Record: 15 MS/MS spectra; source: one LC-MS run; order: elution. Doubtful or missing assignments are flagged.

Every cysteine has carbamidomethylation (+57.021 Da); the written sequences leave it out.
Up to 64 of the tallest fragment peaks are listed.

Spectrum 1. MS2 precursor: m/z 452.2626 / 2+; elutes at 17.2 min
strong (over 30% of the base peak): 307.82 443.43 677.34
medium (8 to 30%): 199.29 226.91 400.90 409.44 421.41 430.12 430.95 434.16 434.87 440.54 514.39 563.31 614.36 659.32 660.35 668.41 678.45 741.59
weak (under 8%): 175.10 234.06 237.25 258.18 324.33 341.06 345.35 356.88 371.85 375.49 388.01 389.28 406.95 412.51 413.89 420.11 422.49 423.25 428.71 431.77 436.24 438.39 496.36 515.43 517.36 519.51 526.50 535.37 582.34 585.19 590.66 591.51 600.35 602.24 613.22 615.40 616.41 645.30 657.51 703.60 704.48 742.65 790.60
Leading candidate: IINTVESK (prob. 0.50)
Identified fragments:
443.43: p-H2O++
677.34: y6
678.45: y6 isotope
659.32: y6-H2O
563.31: y5
199.29: a2
324.33: b3-NH3
234.06: y2

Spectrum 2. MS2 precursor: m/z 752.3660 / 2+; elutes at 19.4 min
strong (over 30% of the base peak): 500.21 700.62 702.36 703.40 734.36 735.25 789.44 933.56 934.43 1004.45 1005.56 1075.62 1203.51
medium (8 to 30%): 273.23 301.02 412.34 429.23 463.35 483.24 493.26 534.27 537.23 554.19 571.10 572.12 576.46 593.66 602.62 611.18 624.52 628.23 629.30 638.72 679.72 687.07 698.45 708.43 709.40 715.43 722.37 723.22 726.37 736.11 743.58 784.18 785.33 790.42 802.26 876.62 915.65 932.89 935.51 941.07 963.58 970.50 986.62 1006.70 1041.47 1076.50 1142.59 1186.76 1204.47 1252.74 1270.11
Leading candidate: NWQAAGSSPAATQSK (prob. 0.99)
Modifications: none; Elemental formula: C63H98N20O23; Backbone bonds with an ion: 10 of 14; Residues whose order the peaks leave open: N1-W2, P9-A10, Q13-K15
Identified fragments:
933.56: y10
1004.45: y11
702.36: y7
789.44: y8
934.43: y10 isotope
1005.56: y11 isotope
1075.62: y12
500.21: b4
1203.51: y13
703.40: y7 isotope
463.35: y4
785.33: b8-NH3
715.43: b7
429.23: b3
876.62: y9
1076.50: y12 isotope
571.10: b5
554.19: b5-NH3
1041.47: b11
790.42: y8 isotope
1204.47: y13 isotope
802.26: b8
483.24: b4-NH3
534.27: y5
743.58: p-H2O++
1142.59: b12
611.18: b6-NH3
273.23: a2
628.23: b6
602.62: y13++
970.50: b10
1252.74: b13-H2O
301.02: b2

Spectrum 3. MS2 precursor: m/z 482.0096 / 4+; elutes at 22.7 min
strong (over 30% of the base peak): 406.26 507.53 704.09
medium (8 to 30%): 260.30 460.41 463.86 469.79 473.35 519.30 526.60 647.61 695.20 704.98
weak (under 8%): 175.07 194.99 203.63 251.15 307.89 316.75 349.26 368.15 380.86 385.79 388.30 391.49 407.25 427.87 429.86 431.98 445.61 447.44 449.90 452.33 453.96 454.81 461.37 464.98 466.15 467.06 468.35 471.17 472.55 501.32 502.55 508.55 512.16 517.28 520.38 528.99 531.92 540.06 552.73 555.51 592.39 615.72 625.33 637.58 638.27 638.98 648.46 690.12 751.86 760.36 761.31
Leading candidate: GRVTNIHHYGGTILGSSR (prob. 0.90)
Modifications: none; Elemental formula: C82H133N29O25; Backbone bonds with an ion: 4 of 17; Residues whose order the peaks leave open: G1-T12, S16-R18
Identified fragments:
704.09: b13++
406.26: y4
507.53: b14+++
695.20: b13-H2O++
469.79: b13+++
647.61: b12++
519.30: y5
526.60: b15+++
260.30: y5++
407.25: y4 isotope
349.26: y3
388.30: y4-H2O
501.32: y5-H2O
520.38: y5 isotope

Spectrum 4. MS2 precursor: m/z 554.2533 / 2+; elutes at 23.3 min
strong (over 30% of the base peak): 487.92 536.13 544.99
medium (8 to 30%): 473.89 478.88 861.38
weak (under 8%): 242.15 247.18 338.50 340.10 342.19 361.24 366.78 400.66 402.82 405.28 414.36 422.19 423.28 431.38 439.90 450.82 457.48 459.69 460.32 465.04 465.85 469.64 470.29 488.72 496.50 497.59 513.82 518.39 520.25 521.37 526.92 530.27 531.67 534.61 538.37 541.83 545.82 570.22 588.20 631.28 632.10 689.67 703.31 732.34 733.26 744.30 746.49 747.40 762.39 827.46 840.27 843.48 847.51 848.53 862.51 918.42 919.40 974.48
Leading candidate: GPLHDPDELD (prob. 0.99)
Modifications: none; Elemental formula: C47H70N12O19; Backbone bonds with an ion: 6 of 9; Residues whose order the peaks leave open: G1-L3, P6-D7
Identified fragments:
487.92: b9++
544.99: p-H2O++
478.88: b9-H2O++
861.38: b8
520.25: b5
588.20: y5
732.34: b7
862.51: b8 isotope
703.31: y6
247.18: y2
840.27: y7
974.48: b9
521.37: b5 isotope
733.26: b7 isotope

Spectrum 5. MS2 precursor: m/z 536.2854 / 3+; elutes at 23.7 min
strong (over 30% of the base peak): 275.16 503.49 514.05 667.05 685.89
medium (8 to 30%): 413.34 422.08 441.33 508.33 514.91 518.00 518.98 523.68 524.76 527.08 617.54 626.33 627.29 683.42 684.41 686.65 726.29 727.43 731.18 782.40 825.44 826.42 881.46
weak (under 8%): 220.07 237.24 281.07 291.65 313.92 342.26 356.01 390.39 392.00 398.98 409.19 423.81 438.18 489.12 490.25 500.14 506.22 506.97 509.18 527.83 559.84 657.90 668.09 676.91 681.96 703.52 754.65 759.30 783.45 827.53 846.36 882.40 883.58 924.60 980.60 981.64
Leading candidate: not identified

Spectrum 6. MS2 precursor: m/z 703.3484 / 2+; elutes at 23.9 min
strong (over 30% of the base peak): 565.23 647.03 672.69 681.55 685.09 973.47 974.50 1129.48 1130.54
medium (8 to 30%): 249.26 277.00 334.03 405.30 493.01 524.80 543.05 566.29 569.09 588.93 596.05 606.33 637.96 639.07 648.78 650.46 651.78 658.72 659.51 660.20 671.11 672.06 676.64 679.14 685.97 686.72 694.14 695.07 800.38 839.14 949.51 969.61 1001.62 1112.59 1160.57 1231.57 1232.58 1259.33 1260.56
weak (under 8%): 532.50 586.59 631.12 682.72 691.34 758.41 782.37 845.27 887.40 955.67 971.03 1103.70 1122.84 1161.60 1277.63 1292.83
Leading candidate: none found

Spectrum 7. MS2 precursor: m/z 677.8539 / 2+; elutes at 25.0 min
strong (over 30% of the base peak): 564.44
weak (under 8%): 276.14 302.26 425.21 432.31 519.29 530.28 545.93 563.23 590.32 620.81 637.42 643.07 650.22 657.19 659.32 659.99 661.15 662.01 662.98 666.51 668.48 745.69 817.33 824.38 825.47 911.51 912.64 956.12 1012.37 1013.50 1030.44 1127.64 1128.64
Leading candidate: EVLTSYAASGVEK as its M+1 isotope (prob. 0.90)
Modifications: none; Elemental formula: C59H96N14O22; Backbone bonds with an ion: 4 of 12; Residues whose order the peaks leave open: E1-T4, Y6-A7, S9-K13
Identified fragments:
911.51: y9
824.38: y8
519.29: y5
590.32: y6
425.21: b4-H2O
668.48: p-H2O++
912.64: y9 isotope
825.47: y8 isotope

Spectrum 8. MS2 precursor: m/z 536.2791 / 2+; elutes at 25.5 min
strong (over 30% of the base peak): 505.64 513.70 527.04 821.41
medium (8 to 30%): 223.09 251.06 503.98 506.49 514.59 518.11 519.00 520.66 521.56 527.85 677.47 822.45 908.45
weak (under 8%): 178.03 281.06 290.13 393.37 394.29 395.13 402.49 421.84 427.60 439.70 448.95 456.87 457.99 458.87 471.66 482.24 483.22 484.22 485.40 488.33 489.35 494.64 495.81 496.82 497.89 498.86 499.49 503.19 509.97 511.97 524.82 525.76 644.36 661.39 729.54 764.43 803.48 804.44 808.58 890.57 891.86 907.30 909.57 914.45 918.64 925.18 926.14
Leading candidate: YSGSGNIFVK (prob. 0.99)
Modifications: none; Elemental formula: C49H74N12O15; Backbone bonds with an ion: 5 of 9; Residues whose order the peaks leave open: G5-I7, F8-K10
Identified fragments:
527.04: p-H2O++
821.41: y8
822.45: y8 isotope
908.45: y9
677.47: y6
251.06: b2
223.09: a2
393.37: y3
909.57: y9 isotope
764.43: y7
395.13: b4
803.48: y8-H2O
890.57: y9-H2O
661.39: b7-H2O
489.35: y4-NH3
488.33: y4-H2O
394.29: y3 isotope
290.13: b3-H2O

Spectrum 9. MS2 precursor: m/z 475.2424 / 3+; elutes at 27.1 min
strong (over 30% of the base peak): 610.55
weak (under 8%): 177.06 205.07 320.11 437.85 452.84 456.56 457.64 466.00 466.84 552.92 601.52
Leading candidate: GFDETIREEVTK (prob. 0.90)
Modifications: none; Elemental formula: C61H98N16O23; Backbone bonds with an ion: 3 of 11; Residues whose order the peaks leave open: E4-K12
Identified fragments:
610.55: y10++
552.92: y9++
177.06: a2
205.07: b2
601.52: y10-H2O++
456.56: y11+++
320.11: b3

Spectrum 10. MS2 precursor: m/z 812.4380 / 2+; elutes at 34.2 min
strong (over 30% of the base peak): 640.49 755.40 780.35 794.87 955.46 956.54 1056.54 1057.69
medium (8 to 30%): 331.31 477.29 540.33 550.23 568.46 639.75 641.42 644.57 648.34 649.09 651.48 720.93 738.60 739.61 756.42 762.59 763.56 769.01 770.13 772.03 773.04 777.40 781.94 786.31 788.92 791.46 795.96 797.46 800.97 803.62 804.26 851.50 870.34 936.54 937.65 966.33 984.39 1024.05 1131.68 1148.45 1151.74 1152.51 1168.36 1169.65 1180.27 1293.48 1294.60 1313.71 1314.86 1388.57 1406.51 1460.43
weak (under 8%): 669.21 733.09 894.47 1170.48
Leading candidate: FYGSLTEADPVIIAK (prob. 0.99)
Modifications: none; Elemental formula: C76H118N16O23; Backbone bonds with an ion: 7 of 14; Residues whose order the peaks leave open: F1-Y2, G3-S4, E7-A8, P10-I12, I13-K15
Identified fragments:
1056.54: y10
755.40: y7
640.49: y6
955.46: y9
1057.69: y10 isotope
956.54: y9 isotope
780.35: b7-H2O
984.39: b9
1169.65: y11
1293.48: b12
756.42: y7 isotope
966.33: b9-H2O
331.31: y3
550.23: b5-H2O
803.62: p-H2O++
540.33: a5
1152.51: a11 or y11-NH3
1313.71: y13
1294.60: b12 isotope
1314.86: y13 isotope
641.42: y6 isotope
669.21: b6
1170.48: y11 isotope

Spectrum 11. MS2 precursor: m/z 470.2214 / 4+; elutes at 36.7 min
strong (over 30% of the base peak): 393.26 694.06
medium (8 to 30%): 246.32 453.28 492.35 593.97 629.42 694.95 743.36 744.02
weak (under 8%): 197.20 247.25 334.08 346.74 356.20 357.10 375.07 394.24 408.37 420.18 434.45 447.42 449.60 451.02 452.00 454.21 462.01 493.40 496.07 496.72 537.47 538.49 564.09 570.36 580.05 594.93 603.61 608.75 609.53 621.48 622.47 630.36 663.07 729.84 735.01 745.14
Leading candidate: no reliable match

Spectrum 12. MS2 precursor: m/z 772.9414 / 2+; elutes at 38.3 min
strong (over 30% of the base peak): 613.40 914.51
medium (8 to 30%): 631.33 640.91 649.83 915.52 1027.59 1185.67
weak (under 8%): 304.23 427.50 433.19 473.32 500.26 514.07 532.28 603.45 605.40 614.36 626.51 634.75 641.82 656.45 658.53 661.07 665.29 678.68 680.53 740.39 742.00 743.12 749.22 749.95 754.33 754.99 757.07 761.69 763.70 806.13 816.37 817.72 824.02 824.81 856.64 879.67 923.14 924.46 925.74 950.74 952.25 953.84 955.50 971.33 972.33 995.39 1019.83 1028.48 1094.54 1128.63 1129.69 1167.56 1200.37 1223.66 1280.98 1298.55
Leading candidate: VFLGTLPTLAVEER (prob. 0.99)
Modifications: none; Elemental formula: C71H117N17O21; Backbone bonds with an ion: 8 of 13; Residues whose order the peaks leave open: V1-F2, P7-A10, E13-R14
Identified fragments:
914.51: y8
613.40: b6-H2O
631.33: b6
649.83: y12++
640.91: y12-H2O++
1027.59: y9
915.52: y8 isotope
1185.67: y11
1128.63: y10
532.28: y4
433.19: y3
304.23: y2
1223.66: b12-H2O
500.26: b5-H2O
1167.56: y11-H2O
1028.48: y9 isotope
1129.69: y10 isotope

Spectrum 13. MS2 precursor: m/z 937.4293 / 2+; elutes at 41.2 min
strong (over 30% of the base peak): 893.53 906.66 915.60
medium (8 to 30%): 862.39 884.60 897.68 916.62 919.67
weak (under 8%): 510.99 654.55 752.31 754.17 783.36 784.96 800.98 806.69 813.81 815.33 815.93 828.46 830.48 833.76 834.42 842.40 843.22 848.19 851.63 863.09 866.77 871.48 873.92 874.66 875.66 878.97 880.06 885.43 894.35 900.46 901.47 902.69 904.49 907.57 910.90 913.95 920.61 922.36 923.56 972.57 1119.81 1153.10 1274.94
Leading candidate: not identified

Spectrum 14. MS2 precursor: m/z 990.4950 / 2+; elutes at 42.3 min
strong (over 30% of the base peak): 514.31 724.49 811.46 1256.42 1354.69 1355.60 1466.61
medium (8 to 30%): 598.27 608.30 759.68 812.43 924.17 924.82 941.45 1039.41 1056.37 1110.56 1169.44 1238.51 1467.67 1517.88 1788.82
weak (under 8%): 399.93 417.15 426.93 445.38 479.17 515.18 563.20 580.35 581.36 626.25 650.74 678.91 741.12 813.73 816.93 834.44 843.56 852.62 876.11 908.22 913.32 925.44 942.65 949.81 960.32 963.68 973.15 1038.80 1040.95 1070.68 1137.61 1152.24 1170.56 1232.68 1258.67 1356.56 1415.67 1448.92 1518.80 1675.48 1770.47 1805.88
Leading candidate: FEGEYPFADLSPIPELR (prob. 0.99)
Modifications: none; Elemental formula: C93H134N20O28; Backbone bonds with an ion: 11 of 16; Residues whose order the peaks leave open: F1-E2, G3-E4, P6-F7, P12-I13, E15-L16
Identified fragments:
1354.69: y12
724.49: y6
514.31: y4
1355.60: y12 isotope
1256.42: b11
1466.61: b13
811.46: y7
1169.44: b10
759.68: y13++
1039.41: y9
812.43: y7 isotope
1110.56: y10
1467.67: b13 isotope
1238.51: b11-H2O
608.30: b5-H2O
598.27: a5
941.45: b8
1517.88: y13
1788.82: b16-NH3
1056.37: b9
626.25: b5
1170.56: b10 isotope
852.62: y15++
913.32: a8
1805.88: b16
1518.80: y13 isotope
515.18: y4 isotope
417.15: y3

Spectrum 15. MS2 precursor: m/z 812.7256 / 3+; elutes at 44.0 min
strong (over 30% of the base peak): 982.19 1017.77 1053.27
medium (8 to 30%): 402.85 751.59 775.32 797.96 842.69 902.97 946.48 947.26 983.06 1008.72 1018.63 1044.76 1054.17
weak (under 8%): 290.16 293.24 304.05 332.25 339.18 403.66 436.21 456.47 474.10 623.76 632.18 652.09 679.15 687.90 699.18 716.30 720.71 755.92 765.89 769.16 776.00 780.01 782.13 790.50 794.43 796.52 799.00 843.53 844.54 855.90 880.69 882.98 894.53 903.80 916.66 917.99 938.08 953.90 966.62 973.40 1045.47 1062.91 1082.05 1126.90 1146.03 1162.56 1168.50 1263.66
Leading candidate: unassigned

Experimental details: Organism: Trypanosoma brucei. The study examines whether the Trypanosoma brucei zinc-finger protein UMSBP2 acts as a chromatin remodeler. Proteins binding UMSBP2 were captured from cell lysate on an affinity column carrying UMSBP2, eluted with high salt, separated by SDS-PAGE, and gel bands were identified by LC-MS/MS. Sample details: material: cell lysate; treatment: affinity pull-down with TbUMSBP2 bait; extract: high-salt eluate, SDS-PAGE gel band, tryptic digest. The protease used was trypsin. How were the spectra acquired? On LTQ Orbitrap, using CID. Fragment m/z values are accurate only to about 0.5.